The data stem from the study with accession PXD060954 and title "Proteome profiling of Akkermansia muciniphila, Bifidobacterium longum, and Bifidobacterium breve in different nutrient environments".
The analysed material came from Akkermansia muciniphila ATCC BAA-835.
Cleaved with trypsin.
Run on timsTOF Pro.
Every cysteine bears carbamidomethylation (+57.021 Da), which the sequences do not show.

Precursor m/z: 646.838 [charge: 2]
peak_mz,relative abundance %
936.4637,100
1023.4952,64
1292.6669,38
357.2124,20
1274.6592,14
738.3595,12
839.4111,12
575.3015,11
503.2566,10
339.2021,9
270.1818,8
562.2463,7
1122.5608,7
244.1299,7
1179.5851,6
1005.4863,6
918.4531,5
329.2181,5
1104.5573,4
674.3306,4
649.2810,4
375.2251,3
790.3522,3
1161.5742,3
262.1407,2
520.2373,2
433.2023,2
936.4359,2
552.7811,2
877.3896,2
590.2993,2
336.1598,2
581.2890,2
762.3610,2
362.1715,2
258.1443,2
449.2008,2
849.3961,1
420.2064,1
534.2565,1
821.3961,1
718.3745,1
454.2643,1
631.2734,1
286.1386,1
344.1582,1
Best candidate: LGVSPTYAELDK (confident)
Chemical formula: C58H93N13O20
Intensity explained: 87%
Bonds covered: 9 of 11
Protein match: Phosphoenolpyruvate carboxykinase [GTP] (pckG, B2URF0)
Protein's organism: Akkermansia muciniphila
Order not fixed by the main ion series: A8-E9, D11-K12
Peak annotations: 262.1407 = y2, 375.2251 = y3, 575.3015 = y5, 738.3595 = y6, 839.4111 = y7, 420.2064 = y7++, 936.4637 = y8, 1023.4952 = y9, 1122.5608 = y10, 1179.5851 = y11, 590.2993 = y11++, 270.1818 = b3, 357.2124 = b4, 454.2643 = b5, 718.3745 = b7, 918.4531 = b9, 244.1299 = y2-H2O, 821.3961 = y7-H2O, 1005.4863 = y9-H2O, 1104.5573 = y10-H2O, 552.7811 = y10-H2O++, 1161.5742 = y11-H2O, 581.2890 = y11-H2O++, 339.2021 = b4-H2O, 329.2181 = a4, 1292.6669 = precursor, 286.1386 = internal SPT, 344.1582 = internal PTY-H2O, 362.1715 = internal PTY, 449.2008 = internal SPTY, 562.2463 = internal PTYAE